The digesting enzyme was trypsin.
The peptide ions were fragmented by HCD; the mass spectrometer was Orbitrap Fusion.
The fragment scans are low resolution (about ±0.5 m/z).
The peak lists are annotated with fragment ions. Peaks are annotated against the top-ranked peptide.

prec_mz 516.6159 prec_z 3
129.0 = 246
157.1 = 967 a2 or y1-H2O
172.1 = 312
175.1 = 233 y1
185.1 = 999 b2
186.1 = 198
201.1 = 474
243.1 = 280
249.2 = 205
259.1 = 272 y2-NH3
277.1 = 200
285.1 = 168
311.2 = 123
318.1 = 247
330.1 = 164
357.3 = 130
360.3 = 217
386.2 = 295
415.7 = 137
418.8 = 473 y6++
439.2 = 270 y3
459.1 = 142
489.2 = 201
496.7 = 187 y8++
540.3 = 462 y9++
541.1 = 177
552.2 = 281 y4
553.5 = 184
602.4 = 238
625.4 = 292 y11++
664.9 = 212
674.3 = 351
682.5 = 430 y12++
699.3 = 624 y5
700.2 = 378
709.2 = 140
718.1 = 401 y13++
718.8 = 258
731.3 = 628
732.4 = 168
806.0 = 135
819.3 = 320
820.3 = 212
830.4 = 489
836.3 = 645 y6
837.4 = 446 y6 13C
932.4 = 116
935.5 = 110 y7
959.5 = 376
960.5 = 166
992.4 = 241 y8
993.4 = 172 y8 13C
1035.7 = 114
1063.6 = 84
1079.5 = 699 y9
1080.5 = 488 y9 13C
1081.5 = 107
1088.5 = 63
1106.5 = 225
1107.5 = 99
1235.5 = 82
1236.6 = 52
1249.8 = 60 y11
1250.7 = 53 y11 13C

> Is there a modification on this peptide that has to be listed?
None.

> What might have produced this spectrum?
IANGLSGVHFIYTR [99%]